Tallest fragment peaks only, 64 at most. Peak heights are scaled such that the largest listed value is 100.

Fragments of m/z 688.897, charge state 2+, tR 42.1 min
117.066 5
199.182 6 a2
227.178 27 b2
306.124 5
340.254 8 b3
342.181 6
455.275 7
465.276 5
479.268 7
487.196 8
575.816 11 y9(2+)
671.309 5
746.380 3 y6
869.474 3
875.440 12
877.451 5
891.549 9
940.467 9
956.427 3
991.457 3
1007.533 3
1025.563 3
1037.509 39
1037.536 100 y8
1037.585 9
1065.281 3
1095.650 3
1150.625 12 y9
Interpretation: LLLKYSFHEVK
Reliability: 0.90
Modifications: none; Backbone bonds with an ion: 3 of 10; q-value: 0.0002; From protein: E3 ubiquitin-protein ligase RNF213 (Rnf213, E9Q555); Precursor neutral mass: 1375.779 Da; Stretches of unproven order: K4-Y5, S6-K11

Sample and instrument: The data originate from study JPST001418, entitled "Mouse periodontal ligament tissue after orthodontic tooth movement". This sample is of Mus musculus origin. Recorded for this sample: strain: C57BL/6J; material: periodontal ligament, mesial side (compression); treatment: orthodontic tooth movement (Ni-Ti coil spring, 25 gf); time: 14 days. Enzyme: trypsin. The spectra were recorded on TripleTOF 5600.